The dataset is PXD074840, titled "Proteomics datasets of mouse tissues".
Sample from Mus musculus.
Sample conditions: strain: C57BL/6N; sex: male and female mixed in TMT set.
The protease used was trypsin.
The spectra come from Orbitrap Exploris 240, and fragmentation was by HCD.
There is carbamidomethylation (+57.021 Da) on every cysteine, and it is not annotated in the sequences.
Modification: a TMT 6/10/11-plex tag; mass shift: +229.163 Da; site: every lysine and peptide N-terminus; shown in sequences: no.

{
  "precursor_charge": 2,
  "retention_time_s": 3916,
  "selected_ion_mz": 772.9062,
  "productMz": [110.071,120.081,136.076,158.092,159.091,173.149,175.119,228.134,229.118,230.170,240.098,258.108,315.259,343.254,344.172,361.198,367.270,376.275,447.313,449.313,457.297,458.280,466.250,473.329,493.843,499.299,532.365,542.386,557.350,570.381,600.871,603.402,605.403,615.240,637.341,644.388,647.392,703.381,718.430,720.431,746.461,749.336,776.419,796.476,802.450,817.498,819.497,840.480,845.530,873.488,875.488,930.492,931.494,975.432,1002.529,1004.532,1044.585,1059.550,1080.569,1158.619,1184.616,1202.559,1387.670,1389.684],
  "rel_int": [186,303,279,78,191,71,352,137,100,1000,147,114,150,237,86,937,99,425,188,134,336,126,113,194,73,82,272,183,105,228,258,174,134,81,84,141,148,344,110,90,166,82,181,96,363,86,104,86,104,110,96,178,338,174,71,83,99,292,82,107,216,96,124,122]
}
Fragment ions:
175.119: y1
361.198: y2
749.336: y5
975.432: y7
1202.559: y9
343.254: b1
457.297: b2
570.381: b3
796.476: b5
1184.616: b8
158.092: y1-17
344.172: y2-17
315.259: a1
542.386: a3
615.240: int PESWD
159.091: immonium W
230.170: tag ion
Proposed sequence: LNLPESWDWR (confidence 99%)
Formula: C69[13C]4H106N17[15N]O19; Precursor error: -0.5 ppm; Share of listed intensity explained: 38%; Bond coverage: 6 of 9; Neutral mass: 1543.798 Da